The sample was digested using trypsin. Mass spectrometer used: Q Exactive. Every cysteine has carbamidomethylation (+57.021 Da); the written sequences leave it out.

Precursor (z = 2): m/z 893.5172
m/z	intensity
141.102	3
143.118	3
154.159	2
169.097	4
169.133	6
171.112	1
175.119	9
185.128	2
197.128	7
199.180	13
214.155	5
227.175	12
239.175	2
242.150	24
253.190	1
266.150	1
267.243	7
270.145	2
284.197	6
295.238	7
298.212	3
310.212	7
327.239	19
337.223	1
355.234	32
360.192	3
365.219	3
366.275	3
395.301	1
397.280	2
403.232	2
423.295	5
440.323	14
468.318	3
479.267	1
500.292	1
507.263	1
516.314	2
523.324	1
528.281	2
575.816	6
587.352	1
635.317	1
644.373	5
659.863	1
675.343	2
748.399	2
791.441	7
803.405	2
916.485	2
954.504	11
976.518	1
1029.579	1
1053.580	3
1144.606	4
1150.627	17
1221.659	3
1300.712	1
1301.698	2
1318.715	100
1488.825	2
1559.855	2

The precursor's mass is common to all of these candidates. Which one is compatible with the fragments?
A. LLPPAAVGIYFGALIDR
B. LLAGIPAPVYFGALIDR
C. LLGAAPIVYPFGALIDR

The answer is B. Looking at matched b and y ions, we get 9 for A, 19 for B and 13 for C.

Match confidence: 99%
Fragment ions:
1318.72	y12+
355.23	b4+
242.15	int. LAG
327.24	a4+
1150.63	y10+
440.32	a5+
199.18	a2+
227.18	b2+
954.50	y8+
175.12	y1+
197.13	int. PV
791.44	y7+
575.82	y10++
169.13	int. PV-CO
644.37	y6+
169.10	int. PA
298.21	b3+
360.19	int. PVY
468.32	b5+
1221.66	y11+
143.12	int. GI-CO
365.22	int. PAPV
1053.58	y9+
141.10	int. PA-CO
1559.86	y15+
1301.70	y12-NH3+
185.13	int. LA
1488.83	y14+
528.28	int. PAPVY
516.31	y4+
403.23	y3+
635.32	int. PVYFGA
337.22	b4-H2O+
266.15	int. PAP
507.26	int. PVYF
587.35	y5+
659.86	y12++
171.11	int. GI
1300.71	y12-H2O+